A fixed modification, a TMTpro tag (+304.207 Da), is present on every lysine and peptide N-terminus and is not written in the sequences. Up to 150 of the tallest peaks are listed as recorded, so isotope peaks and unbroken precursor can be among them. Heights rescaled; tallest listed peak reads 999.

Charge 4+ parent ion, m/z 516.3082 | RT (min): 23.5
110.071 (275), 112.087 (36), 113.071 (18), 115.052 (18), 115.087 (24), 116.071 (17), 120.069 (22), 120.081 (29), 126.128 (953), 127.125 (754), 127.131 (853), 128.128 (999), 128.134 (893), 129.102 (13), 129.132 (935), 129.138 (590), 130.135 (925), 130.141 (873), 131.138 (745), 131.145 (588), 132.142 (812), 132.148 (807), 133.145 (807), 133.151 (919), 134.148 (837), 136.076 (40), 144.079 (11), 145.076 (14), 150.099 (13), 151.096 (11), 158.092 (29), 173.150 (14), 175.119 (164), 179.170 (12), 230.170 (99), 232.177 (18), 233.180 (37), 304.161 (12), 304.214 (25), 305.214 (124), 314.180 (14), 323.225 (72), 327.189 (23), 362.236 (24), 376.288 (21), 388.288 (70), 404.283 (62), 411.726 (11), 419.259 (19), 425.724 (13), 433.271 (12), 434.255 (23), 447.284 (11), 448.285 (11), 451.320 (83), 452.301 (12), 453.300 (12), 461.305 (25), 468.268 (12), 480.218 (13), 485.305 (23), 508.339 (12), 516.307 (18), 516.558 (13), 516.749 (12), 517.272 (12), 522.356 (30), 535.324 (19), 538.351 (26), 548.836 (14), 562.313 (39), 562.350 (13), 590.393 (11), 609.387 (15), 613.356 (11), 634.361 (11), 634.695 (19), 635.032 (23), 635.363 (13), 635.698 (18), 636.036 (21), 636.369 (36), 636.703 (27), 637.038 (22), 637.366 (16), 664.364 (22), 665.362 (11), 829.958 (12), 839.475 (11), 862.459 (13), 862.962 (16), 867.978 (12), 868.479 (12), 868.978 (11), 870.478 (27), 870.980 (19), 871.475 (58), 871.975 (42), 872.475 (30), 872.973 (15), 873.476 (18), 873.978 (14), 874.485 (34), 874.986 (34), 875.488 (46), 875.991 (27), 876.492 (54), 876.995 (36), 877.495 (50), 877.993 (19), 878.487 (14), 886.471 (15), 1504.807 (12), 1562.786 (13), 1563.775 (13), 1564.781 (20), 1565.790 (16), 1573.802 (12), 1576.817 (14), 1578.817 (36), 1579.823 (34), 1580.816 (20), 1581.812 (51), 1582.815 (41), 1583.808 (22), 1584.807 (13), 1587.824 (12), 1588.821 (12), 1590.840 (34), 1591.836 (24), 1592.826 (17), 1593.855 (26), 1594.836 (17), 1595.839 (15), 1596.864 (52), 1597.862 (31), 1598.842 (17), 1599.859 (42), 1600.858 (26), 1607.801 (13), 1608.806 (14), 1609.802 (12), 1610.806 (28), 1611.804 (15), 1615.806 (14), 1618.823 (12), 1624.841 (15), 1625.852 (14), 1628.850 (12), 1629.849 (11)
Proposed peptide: VMEKETEKR [99%]
Precursor error: -1.8 ppm; Share of listed intensity explained: 83%; Protein match: Erlin-1 (ERLIN1, O75477); Residues: 235-243; Order not shown by the fragments: T6-E7
Assigned peaks: 175.119: y(1); 304.214: y(2)^2; 419.259: y(4)^2; 404.283: b(1); 535.324: b(2); 664.364: b(3); 548.836: b(4)^2; 613.356: b(5)^2; 158.092: y(1)-17; 590.393: y(2)-17; 376.288: a(1); 636.369: a(3); 516.307: prec^4; 112.087: immonium R-17; 305.214: intact tag; 126.128: reporter ion; 127.125: reporter ion; 127.131: reporter ion; 128.128: reporter ion; 128.134: reporter ion; 129.132: reporter ion; 129.138: reporter ion; 130.135: reporter ion; 130.141: reporter ion; 131.138: reporter ion; 131.145: reporter ion; 132.142: reporter ion; 132.148: reporter ion; 133.145: reporter ion; 133.151: reporter ion; 134.148: reporter ion; 516.558: prec^4 M+1; 665.362: b(3) M+1

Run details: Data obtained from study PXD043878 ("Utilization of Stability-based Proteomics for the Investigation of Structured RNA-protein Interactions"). Organism: Homo sapiens. Recorded for this sample: strain: LNCaP; material: nuclear lysate. Peptides were generated by digestion with trypsin. The mass spectrometer used was Orbitrap Exploris 480, with HCD as the fragmentation method.